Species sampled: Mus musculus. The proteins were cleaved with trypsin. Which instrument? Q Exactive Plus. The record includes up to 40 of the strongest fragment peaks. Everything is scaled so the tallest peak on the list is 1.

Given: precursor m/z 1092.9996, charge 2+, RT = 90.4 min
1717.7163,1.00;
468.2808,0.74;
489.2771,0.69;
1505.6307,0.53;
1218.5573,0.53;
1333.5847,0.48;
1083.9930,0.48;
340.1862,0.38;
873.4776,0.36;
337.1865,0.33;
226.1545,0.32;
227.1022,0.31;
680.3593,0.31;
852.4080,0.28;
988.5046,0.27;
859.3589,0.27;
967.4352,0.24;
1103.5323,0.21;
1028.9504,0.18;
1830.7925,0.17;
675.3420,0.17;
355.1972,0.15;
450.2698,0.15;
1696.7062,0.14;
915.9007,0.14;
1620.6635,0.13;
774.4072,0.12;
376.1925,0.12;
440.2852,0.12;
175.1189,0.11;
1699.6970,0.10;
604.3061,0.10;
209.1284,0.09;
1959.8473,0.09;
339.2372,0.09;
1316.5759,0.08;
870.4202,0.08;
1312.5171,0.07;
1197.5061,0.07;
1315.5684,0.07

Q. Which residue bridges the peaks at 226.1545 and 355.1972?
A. That is a gap of 129.0427, so it matches glutamate (E) (residue mass 129.0426).

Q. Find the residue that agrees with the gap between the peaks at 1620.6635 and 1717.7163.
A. Delta = 97.0528; match: proline (P) (residue mass 97.0528).

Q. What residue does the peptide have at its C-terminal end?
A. The residue is arginine (R).

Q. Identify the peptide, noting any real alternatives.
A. KPELPDGDN[Deamidated]DDDVVADISNR, probability 0.99

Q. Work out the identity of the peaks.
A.
* 175.12 = y1
* 376.19 = y3
* 489.28 = y4
* 604.31 = y5
* 675.34 = y6
* 774.41 = y7
* 873.48 = y8
* 988.50 = y9
* 1103.53 = y10
* 1218.56 = y11
* 1333.58 = y12
* 1505.63 = y14
* 1620.66 = y15
* 1717.72 = y16
* 859.36 = y16^2
* 1830.79 = y17
* 915.90 = y17^2
* 1959.85 = y18
* 1028.95 = y19^2
* 226.15 = b2
* 355.20 = b3
* 468.28 = b4
* 680.36 = b6
* 852.41 = b8
* 967.44 = b9
* 1312.52 = b12
* 1696.71 = b16
* 1315.57 = y12-H2O
* 1699.70 = y16-H2O
* 209.13 = b2-NH3
* 337.19 = b3-H2O
* 450.27 = b4-H2O
* 440.29 = a4
* 1083.99 = precursor-H2O^2
* 227.10 = internal PE
* 340.19 = internal PEL
* 1316.58 = y12-H2O+i

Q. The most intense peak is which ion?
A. m/z: 1717.7163 | Ion: y16 | Description: the last 16 residues (PDGDNDDDVVADISNR), charge 1+

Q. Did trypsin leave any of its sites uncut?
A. None were missed.

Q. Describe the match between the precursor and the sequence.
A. The calculated m/z equals 1092.9982; accordingly, the error equals +1.3 ppm.